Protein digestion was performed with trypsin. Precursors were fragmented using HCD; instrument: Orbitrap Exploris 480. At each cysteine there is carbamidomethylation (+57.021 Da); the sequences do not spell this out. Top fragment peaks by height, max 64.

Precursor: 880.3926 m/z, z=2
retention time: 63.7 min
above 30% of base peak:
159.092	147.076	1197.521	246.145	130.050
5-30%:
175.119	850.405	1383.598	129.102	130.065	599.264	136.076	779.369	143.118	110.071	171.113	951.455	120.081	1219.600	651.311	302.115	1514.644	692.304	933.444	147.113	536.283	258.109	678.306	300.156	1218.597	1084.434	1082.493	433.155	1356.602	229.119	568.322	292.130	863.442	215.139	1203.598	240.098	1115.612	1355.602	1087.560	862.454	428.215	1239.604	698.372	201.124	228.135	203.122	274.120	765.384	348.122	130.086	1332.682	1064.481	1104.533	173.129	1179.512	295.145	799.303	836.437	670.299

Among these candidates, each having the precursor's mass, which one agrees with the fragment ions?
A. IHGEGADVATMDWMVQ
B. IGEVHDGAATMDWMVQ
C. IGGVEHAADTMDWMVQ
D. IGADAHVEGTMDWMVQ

IGEVHDGAATMDWMVQ, candidate B.

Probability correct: 0.99
Assigned peaks: 110.071 H immonium, 130.050 y1-17, 143.118 a2, 147.076 y1, 159.092 W immonium, 171.113 b2, 228.135 y2-18, 229.119 y2-17, 246.145 y2, 274.120 int(DW-28), 300.156 b3, 302.115 int(DW), 348.122 int(TMD), 433.155 int(MDW), 536.283 b5, 599.264 b12^2, 651.311 b6, 692.304 b13^2, 779.369 b8, 850.405 b9, 933.444 b10-18, 951.455 b10, 1064.481 b11-18, 1082.493 b11, 1179.512 b12-18, 1197.521 b12, 1355.602 a13, 1356.602 a13 13C, 1383.598 b13, 1514.644 b14